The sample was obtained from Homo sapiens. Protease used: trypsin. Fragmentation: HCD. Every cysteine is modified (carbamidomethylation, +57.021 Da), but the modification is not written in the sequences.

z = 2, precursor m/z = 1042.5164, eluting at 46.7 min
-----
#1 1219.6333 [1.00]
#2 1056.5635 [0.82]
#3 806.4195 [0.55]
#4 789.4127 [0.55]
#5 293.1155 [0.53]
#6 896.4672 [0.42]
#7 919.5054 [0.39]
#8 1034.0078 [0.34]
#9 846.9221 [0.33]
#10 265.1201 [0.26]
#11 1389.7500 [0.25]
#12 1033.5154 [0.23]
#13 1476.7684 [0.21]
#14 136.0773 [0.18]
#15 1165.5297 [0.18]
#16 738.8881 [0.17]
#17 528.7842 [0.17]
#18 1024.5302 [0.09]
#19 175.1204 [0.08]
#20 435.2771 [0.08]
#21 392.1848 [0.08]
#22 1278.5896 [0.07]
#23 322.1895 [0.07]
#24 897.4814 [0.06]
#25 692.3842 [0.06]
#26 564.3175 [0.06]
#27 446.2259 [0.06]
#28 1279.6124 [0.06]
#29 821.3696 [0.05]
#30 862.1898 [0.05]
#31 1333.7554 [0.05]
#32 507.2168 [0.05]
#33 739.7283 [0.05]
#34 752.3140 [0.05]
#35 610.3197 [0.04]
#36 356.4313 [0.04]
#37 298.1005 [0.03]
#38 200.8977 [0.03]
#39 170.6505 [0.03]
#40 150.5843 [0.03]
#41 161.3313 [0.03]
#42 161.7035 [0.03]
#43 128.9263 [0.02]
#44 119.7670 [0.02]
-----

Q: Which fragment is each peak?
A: 175.1204 is y1 | 322.1895 is y2 | 435.2771 is y3 | 564.3175 is y4 | 692.3842 is y5 | 806.4195 is y6 | 919.5054 is y7 | 1056.5635 is y8 | 528.7842 is y8^2+ | 1219.6333 is y9 | 610.3197 is y9^2+ | 1389.7500 is y11 | 1476.7684 is y12 | 738.8881 is y12^2+ | 789.4127 is y13^2+ | 846.9221 is y14^2+ | 896.4672 is y15^2+ | 293.1155 is b2 | 392.1848 is b3 | 507.2168 is b4 | 752.3140 is b7 | 1165.5297 is b10 | 265.1201 is a2 | 1033.5154 is parent-18^2+ | 1034.0078 is parent-17^2+ | 136.0773 is imm Y

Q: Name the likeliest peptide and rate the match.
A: YEVDTSGIYHINQEIFR [confident, 99%]

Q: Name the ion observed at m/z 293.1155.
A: For m/z 293.1155, the assignment is b2: the first 2 residues (YE), charge 1+.

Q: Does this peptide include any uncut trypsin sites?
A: There are none.